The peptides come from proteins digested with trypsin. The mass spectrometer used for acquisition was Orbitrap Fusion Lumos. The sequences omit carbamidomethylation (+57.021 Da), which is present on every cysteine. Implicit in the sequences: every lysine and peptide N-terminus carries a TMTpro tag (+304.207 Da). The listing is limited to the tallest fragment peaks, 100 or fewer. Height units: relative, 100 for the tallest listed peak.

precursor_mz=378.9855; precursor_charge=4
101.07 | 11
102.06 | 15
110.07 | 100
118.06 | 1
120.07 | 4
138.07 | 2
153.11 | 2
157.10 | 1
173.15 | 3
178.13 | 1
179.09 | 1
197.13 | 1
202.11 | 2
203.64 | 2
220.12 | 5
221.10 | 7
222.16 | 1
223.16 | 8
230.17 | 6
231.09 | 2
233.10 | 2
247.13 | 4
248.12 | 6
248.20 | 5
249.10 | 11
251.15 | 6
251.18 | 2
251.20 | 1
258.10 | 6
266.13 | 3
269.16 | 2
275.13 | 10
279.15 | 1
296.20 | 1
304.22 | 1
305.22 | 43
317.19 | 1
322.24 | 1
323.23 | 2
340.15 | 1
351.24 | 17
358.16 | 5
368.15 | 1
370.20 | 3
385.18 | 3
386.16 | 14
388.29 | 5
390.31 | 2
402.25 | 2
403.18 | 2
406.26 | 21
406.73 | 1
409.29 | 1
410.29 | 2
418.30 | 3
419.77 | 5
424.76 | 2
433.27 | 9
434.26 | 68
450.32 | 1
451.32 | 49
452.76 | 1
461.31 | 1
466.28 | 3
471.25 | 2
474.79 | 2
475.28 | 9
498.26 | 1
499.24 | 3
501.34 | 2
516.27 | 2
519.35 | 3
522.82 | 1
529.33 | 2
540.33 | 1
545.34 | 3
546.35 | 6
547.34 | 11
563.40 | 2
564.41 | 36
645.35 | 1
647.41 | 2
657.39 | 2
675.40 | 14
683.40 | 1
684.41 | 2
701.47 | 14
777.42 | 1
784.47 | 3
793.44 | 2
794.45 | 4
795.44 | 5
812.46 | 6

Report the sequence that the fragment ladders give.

Precursor m/z = 378.9855, charge = 4+, neutral mass = 1511.913 Da.

In the y series, reading runs from the C-terminus and begins at water plus a proton (19.018):
y1 451.32: +432.30 = K(+304.21)
y2 564.41: +113.09 = L/I
y3 701.47: +137.06 = H
Subtract the last y ion from the whole peptide (MH+): 811.45 = an unread stretch

The b series goes from the N-terminus, and its starting value is a proton (1.007):
b1 434.26: +433.25 = E with the terminal +304.21
b2 547.34: +113.08 = L/I
b3 675.40: +128.06 = Q
b4 812.46: +137.06 = H
Delta (MH+ - H2O - last b): 682.45 = an unread stretch

Match = EIQHHLK, mass (calc.) = 1511.907 Da. Caveat: nothing in these steps tells L from I.

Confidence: high, 98%
Peak annotations:
101.07  immonium Q
102.06  immonium E
110.07  immonium H
247.13  int(HH-CO)
266.13  int(QH)
275.13  int(HH)
305.22  intact tag
351.24  y3 2+
403.18  int(QHH)
406.26  a1
406.73  b4 2+
419.77  y4 2+
434.26  b1
451.32  y1
475.28  y5-NH3 2+
516.27  int(IQHH)
519.35  a2
529.33  b2-H2O
547.34  b2
564.41  y2
647.41  a3
657.39  b3-H2O
675.40  b3
701.47  y3
784.47  a4
794.45  b4-H2O
795.44  b4-NH3
812.46  b4